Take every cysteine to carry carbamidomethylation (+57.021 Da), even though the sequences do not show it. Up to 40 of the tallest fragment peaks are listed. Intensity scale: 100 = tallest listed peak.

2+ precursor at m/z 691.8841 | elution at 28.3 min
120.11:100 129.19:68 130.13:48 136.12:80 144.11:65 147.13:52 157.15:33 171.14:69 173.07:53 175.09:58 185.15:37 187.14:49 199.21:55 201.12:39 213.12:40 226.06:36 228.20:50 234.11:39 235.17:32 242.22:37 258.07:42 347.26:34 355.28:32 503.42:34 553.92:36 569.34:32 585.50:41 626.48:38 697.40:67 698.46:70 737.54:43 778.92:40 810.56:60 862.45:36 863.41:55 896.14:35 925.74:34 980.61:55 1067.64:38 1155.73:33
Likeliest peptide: INTENLIHTISK (prob. 99%)
Chemical formula: C60H103N17O20 | Matched intensity: 19% | Bond coverage: 7 of 11 | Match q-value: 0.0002
Annotated peaks:
120.11 100 unknown
129.19 68 unknown
130.13 48 unknown
136.12 80 unknown
144.11 65 unknown
147.13 52 y1
157.15 33 unknown
171.14 69 unknown
173.07 53 unknown
175.09 58 unknown
185.15 37 unknown
187.14 49 unknown
199.21 55 unknown
201.12 39 unknown
213.12 40 unknown
226.06 36 unknown
228.20 50 b2
234.11 39 y2
235.17 32 unknown
242.22 37 unknown
258.07 42 unknown
347.26 34 y3
355.28 32 unknown
503.42 34 unknown
553.92 36 unknown
569.34 32 unknown
585.50 41 y5
626.48 38 unknown
697.40 67 unknown
698.46 70 y6
737.54 43 unknown
778.92 40 unknown
810.56 60 unknown
862.45 36 unknown
863.41 55 unknown
896.14 35 unknown
925.74 34 y8
980.61 55 unknown
1067.64 38 unknown
1155.73 33 y10

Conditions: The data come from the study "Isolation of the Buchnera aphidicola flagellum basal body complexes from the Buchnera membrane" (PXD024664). Source species: Buchnera aphidicola str. APS (Acyrthosiphon pisum). Conditions of this sample: strain: APS (symbiont of Acyrthosiphon pisum); material: Buchnera cells isolated from pea aphids; host: Acyrthosiphon pisum line LSR1, 4th instar. Proteins were digested with trypsin. MS instrument: Orbitrap Fusion. Fragment tolerance: 0.5 m/z.